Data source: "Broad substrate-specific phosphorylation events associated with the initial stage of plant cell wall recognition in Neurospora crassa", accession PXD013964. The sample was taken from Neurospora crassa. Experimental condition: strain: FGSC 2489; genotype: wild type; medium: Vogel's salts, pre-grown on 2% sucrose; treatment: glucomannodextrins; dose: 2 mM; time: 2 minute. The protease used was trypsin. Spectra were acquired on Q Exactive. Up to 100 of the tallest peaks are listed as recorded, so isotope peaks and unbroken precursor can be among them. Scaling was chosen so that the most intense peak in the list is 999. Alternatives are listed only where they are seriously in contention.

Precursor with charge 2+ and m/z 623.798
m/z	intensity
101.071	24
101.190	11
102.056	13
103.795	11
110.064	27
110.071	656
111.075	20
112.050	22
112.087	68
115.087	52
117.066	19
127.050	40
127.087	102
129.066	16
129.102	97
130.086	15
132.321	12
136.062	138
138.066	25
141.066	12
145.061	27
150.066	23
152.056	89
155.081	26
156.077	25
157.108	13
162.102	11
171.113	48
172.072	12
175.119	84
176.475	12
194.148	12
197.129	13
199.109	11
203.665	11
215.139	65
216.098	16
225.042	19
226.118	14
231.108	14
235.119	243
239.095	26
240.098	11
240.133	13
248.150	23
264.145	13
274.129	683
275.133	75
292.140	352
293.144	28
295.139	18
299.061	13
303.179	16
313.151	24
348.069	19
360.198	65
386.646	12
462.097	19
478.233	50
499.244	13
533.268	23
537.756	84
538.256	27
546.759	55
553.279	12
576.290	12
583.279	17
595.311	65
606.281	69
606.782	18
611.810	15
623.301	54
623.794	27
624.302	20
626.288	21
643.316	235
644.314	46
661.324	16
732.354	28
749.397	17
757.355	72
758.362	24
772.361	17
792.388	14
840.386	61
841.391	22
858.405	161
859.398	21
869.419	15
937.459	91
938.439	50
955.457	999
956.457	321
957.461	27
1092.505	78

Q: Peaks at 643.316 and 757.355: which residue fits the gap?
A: Observed 114.039, residue mass 114.043, matched to asparagine (N).

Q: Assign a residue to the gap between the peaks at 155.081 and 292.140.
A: The two peaks differ by 137.059; this matches histidine (H), residue mass 137.059.

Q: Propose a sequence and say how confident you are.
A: GPHPTNPGENAR, confident, 99%

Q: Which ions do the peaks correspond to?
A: 955.457 -> y(9) | 274.129 -> b(3)-H2O | 110.071 -> immonium H | 292.140 -> b(3) | 956.457 -> y(9) isotope | 235.119 -> internal-PH | 643.316 -> y(6) | 858.405 -> y(8) | 127.087 -> a(2) | 175.119 -> y(1) | 537.756 -> y(10)-H2O++ | 1092.505 -> y(10) | 275.133 -> b(3)-H2O isotope | 757.355 -> y(7) | 112.087 -> immonium R-NH3 | 360.198 -> y(3) | 840.386 -> y(8)-H2O | 546.759 -> y(10)++ | 478.233 -> y(9)++ | 938.439 -> y(9)-NH3 | 171.113 -> internal-PT-CO | 644.314 -> internal-PHPTNP | 293.144 -> b(3) isotope | 623.794 -> precursor++ | 538.256 -> y(10)-H2O++ isotope | 957.461 -> y(9) 2nd isotope | 155.081 -> b(2) | 758.362 -> y(7) isotope | 313.151 -> y(6)-H2O++ | 841.391 -> y(8)-H2O isotope | 626.288 -> y(6)-NH3 | 111.075 -> immonium H isotope | 216.098 -> internal-TN | 157.108 -> y(1)-H2O | 264.145 -> a(3) | 102.056 -> immonium E | 199.109 -> internal-PT

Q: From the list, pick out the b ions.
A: b2 and b3.